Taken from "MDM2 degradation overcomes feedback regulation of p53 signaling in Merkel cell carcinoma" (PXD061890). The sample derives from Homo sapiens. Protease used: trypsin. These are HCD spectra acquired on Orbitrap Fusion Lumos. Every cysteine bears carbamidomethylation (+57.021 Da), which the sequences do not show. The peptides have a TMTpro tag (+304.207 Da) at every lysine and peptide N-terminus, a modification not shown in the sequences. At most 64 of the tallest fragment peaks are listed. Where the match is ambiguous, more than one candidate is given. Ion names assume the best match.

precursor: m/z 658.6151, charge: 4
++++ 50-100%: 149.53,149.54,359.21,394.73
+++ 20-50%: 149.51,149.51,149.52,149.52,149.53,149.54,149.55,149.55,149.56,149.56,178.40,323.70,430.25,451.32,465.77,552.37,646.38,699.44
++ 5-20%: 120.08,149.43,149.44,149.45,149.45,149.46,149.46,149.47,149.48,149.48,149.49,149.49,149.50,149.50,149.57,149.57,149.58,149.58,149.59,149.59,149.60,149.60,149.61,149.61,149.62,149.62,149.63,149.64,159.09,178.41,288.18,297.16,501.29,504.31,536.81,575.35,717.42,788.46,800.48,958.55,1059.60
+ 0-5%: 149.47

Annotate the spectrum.
y2 552.37
b4 646.38
y1 451.32
y3 699.44
b5 717.42
b3 575.35
y6 958.55
y4 800.48
b6 788.46
y7 1059.60
b2 504.31
immonium F 120.08
immonium W 159.09

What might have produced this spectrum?
QAAAAAAAAAATAAWTGTTFTK
Chance of being right: 99%

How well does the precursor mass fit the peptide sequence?
The calculated m/z is 658.6151, so the error is 0.0 ppm.

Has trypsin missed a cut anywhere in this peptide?
No, none.

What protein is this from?
Zinc finger RNA-binding protein (ZFR, Q96KR1), residues 289 to 310.

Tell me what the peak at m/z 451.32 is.
The peak at m/z 451.32 comes from y1, that is, the last residue (K), charge 1+.